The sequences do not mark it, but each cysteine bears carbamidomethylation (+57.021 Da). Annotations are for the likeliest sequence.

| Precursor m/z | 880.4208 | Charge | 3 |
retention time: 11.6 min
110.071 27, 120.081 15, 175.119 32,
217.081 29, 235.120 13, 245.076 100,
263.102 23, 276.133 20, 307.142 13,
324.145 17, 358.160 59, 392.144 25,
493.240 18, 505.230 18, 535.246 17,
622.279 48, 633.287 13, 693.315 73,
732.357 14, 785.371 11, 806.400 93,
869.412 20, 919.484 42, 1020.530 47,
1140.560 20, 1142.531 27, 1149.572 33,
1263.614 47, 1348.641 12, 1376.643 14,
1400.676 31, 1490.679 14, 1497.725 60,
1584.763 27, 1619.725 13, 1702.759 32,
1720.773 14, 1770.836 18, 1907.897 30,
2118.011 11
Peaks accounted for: 110.071: imm(H), 120.081: imm(F), 175.119: y1, 217.081: a2, 235.120: PH internal, 245.076: b2, 276.133: FQ internal, 324.145: HW internal, 358.160: b3, 505.230: b4, 535.246: y5, 622.279: y6, 633.287: b5, 693.315: y7, 732.357: b6, 806.400: y8, 869.412: b7, 919.484: y9, 1020.530: y10, 1142.531: b9, 1149.572: y11, 1263.614: y12, 1348.641: a11, 1376.643: b11, 1400.676: y13, 1490.679: b12, 1497.725: y14, 1584.763: y15, 1619.725: b13, 1702.759: b14-18, 1720.773: b14, 1770.836: y16, 1907.897: y17, 2118.011: y19-17
Best match: DEIFQVHWSPHNETILASSGTDR, 99%
PTMs: none | Chemical formula: C115H171N33O39 | Calculated mass: 2638.2412 Da | Precursor error: -0.2 ppm | Intensity explained: 91% | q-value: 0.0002 | Precursor neutral mass: 2638.241 Da

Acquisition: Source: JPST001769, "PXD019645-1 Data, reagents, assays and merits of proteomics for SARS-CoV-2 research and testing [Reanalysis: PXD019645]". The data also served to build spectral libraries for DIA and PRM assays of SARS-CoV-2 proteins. Proteins were cut into peptides with trypsin. These spectra were measured on Orbitrap Fusion Lumos.